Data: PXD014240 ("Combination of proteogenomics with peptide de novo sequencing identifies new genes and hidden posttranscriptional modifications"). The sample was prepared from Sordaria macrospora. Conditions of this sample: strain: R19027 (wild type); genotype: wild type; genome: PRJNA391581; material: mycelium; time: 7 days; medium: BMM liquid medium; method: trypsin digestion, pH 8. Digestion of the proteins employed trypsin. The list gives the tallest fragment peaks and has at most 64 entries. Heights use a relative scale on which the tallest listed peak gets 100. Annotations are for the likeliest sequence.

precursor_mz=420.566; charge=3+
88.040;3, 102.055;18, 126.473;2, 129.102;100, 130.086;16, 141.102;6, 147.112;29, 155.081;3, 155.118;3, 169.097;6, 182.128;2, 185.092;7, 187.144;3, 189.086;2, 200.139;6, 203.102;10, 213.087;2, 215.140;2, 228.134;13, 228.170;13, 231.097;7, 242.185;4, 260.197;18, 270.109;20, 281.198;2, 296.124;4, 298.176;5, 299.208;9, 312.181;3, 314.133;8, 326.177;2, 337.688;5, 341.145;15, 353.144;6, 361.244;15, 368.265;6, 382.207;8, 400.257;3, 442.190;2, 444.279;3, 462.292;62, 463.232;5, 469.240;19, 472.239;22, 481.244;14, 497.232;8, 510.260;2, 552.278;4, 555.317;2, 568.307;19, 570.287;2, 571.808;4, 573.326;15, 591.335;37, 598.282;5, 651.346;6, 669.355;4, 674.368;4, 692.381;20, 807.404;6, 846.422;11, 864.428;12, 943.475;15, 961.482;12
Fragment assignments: 147.11 y1 +K, 260.20 y2 +L, 361.24 y3 +T, 462.29 y4 +T, 591.34 y5 +E, 692.38 y6 +T, 807.40 y7 +D, 864.43 y8 +G, 961.48 y9 +P, 481.24 y9^2, 228.17 b2 +VK, 299.21 b3 +A, 568.31 b6 +PGD, 669.36 b7 +T, 129.10 y1-18, 130.09 y1-17, 242.19 y2-18, 444.28 y4-18, 573.33 y5-18, 674.37 y6-18, 337.69 y6-18^2, 846.42 y8-18, 943.48 y9-18, 472.24 y9-18^2, 571.81 y11-18^2, 281.20 b3-18, 141.10 b3-18^2, 651.35 b7-18, 326.18 b7-18^2, 155.08 PG internal, 169.10 AP internal, 185.09 TT-18 internal, 187.14 TL-28 internal, 200.14 KA internal, 203.10 TT internal, 213.09 TE-18 internal, 215.14 TL internal, 231.10 TE internal, 270.11 PGD internal, 341.15 APGD internal, 88.04 Imm-D, 102.06 Imm-E
Call: VKAPGDTETTLK
Match probability: 99%
Elemental formula: C54H94N14O20
Monoisotopic mass: 1258.6769 Da
Matched intensity: 84%
Backbone bonds with an ion: 10 of 11
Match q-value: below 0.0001
Source protein: CMP/dCMP-type deaminase domain-containing protein (SMACR_00718, A0A8S9A6B5)
Protein positions: 166-177
Organism: Sordaria macrospora
Order not shown by the fragments: V1-K2